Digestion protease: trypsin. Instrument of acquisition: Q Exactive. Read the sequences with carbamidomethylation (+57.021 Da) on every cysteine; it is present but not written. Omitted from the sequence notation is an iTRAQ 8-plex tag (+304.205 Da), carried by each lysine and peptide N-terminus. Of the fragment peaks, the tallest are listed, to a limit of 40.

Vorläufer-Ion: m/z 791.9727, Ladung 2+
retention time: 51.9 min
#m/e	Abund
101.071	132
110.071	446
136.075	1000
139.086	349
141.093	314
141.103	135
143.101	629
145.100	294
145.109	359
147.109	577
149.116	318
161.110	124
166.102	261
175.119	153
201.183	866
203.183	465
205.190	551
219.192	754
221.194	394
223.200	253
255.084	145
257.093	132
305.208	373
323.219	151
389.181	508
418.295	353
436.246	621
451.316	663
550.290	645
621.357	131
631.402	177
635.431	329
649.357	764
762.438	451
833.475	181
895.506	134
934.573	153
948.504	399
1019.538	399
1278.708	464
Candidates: {"MNVLADALK": "confident, 99%"}
Chemical formula: C56[13C]14H123N17[15N]2O19S; Monoisotopic mass: 1581.9374 Da; Error: -4.1 ppm; Matched intensity: 33%; Bonds covered: 8 of 8; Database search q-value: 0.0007; Observed mass: 1581.931 Da; Order not fixed by the main ion series: none
Assigned peaks: whole tag at 305.208, b1 at 436.246, y1 at 451.316, b2 at 550.290, a3 at 621.357, y3 at 635.431, b3 at 649.357, b4 at 762.438, b5 at 833.475, y6 at 934.573, b6 at 948.504, b7 at 1019.538